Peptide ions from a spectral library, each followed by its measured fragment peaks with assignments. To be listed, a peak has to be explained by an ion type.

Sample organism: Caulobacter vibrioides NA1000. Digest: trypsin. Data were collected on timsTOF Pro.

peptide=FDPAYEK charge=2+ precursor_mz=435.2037
722.3333: 0.127 (y6)
607.3047: 1.000 (y5)
510.2532: 0.339 (y4)
461.1989: 0.108 (int(PAYE))
439.2163: 0.154 (y3)
422.1932: 0.034 (y3-NH3)
332.1591: 0.113 (a3)
293.1111: 0.039 (int(YE))
276.1507: 0.065 (y2)
263.1015: 0.052 (b2)
258.1425: 0.067 (y2-H2O)
Probability correct: 99%

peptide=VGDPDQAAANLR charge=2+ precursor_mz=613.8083
1127.5304: 0.019 (y11)
955.4951: 1.000 (y9)
938.4737: 0.097 (y9-NH3)
858.4405: 0.124 (y8)
754.3316: 0.034 (b8)
743.4058: 0.057 (y7)
564.2723: 0.049 (y11++)
544.3164: 0.188 (y5)
535.7648: 0.174 (y10++)
484.1983: 0.032 (b5)
473.2796: 0.076 (y4)
412.1811: 0.021 (int(PDQA))
402.2424: 0.049 (y3)
272.1219: 0.032 (b3)
213.0840: 0.027 (int(DP))
Probability correct: 99%